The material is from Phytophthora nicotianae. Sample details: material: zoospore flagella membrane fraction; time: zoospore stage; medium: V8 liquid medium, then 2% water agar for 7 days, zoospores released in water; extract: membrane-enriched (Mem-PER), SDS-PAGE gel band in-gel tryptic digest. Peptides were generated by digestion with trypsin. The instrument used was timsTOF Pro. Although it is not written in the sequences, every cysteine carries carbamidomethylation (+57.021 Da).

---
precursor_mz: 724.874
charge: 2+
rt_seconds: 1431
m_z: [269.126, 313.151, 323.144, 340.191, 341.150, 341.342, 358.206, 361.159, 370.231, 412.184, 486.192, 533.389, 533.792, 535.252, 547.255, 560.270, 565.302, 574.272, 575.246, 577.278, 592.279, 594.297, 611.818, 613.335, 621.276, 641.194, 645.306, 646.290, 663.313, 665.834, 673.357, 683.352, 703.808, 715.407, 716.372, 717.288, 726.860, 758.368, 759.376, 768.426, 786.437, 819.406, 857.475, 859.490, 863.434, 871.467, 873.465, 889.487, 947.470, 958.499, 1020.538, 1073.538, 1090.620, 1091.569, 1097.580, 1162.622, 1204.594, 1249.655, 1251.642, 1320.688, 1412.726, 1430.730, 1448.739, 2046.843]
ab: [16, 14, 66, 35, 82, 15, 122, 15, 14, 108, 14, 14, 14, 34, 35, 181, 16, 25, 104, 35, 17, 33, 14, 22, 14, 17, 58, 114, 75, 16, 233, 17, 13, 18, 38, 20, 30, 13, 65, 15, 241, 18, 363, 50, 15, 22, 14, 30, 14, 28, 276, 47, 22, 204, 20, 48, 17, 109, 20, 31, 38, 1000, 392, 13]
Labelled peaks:
- y3, 358.206
- y5, 560.270
- y6, 673.357
- y7, 786.437
- y8, 857.475
- y9, 1020.538
- y10, 1091.569
- y11, 1162.622
- y12, 1249.655
- y13, 1320.688
- b6, 592.279
- b7, 663.313
- b9, 889.487
- y7-H2O, 768.426
- b3-H2O, 269.126
- b4-NH3, 341.150
- b5-NH3, 412.184
- b6-H2O, 574.272
- b6-NH3, 575.246
- b7-H2O, 645.306
- b7-NH3, 646.290
- b8-NH3, 759.376
- b9-H2O, 871.467
- b10-H2O, 958.499
- b11-H2O, 1073.538
- prec-NH3 2+, 716.372
- prec, 1448.739
Proposed peptide: QASAAYAILSDPNK
Confidence: 0.99
Lower-ranked matches: none found
Molecular formula: C63H101N17O22
Theoretical neutral mass: 1447.7307 Da
Bonds covered: 10 of 13
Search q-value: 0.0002
Taxon: Phytophthora nicotianae